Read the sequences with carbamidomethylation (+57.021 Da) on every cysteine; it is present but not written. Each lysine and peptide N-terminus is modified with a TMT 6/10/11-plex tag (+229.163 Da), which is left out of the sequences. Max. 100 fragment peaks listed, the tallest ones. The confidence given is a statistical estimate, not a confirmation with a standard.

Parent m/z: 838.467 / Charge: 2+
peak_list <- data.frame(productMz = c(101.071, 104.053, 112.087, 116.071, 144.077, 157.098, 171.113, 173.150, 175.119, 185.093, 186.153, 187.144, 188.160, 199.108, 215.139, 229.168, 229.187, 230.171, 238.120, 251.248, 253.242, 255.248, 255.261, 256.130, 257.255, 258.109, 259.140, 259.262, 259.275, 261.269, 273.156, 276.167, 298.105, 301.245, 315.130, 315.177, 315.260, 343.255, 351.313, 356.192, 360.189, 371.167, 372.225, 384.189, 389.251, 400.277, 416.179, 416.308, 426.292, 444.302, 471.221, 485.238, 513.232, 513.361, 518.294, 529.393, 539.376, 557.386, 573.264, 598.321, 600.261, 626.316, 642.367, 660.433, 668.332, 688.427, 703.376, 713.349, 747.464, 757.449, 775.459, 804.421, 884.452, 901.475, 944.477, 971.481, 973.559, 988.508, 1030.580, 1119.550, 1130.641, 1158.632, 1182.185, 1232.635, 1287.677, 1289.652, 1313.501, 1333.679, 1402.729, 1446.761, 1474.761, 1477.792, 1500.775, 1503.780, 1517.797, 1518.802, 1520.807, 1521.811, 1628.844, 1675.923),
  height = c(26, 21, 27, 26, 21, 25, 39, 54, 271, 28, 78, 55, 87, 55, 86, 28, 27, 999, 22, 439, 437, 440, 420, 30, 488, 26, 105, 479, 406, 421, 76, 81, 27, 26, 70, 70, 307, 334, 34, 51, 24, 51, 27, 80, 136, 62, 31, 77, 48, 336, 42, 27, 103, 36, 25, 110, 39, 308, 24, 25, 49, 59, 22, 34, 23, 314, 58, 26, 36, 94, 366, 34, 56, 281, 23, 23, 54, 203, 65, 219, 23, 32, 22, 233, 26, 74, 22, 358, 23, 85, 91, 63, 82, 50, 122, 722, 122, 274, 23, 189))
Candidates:
- LTLMSPTGQEITR (prob. 0.99)
Modifications: only the fixed ones | Chemical formula: C69[13C]4H127N18[15N]O23S | Theoretical neutral mass: 1674.9177 Da | Cleavages seen: 12 of 12 | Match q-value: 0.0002 | Order not shown by the fragments: none
Marked peaks: 175.119 -> y1 | 276.167 -> y2 | 389.251 -> y3 | 518.294 -> y4 | 703.376 -> y6 | 804.421 -> y7 | 901.475 -> y8 | 988.508 -> y9 | 1119.550 -> y10 | 1232.635 -> y11 | 1333.679 -> y12 | 343.255 -> b1 | 444.302 -> b2 | 557.386 -> b3 | 688.427 -> b4 | 775.459 -> b5 | 973.559 -> b7 | 1030.580 -> b8 | 1158.632 -> b9 | 1287.677 -> b10 | 259.140 -> y2-NH3 | 372.225 -> y3-NH3 | 884.452 -> y8-NH3 | 971.481 -> y9-NH3 | 426.292 -> b2-H2O | 539.376 -> b3-H2O | 757.449 -> b5-H2O | 315.260 -> a1 | 416.308 -> a2 | 529.393 -> a3 | 660.433 -> a4 | 747.464 -> a5 | 1130.641 -> a9 | 1675.923 -> p | 238.120 -> int(PTG-H2O) | 256.130 -> int(PTG) | 315.130 -> int(GQE) | 384.189 -> int(PTGQ) | 416.179 -> int(TGQE) | 513.232 -> int(PTGQE) | 626.316 -> int(PTGQEI) | 101.071 -> imm Q | 104.053 -> imm M | 112.087 -> imm R-NH3 | 230.171 -> tag ion

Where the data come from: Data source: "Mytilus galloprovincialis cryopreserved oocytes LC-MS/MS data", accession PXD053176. organism=Mytilus galloprovincialis. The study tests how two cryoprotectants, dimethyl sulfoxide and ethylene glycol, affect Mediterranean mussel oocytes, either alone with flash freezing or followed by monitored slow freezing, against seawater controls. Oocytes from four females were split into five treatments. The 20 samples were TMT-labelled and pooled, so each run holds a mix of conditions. Experimental condition: material: oocytes; multiplexed conditions: seawater control, DMSO 1.5 M, ethylene glycol 1.5 M, each cryoprotectant with flash freezing or monitored slow freezing; fraction: 6. Peptides were generated by digestion with trypsin. The spectra were recorded on LTQ Orbitrap Elite.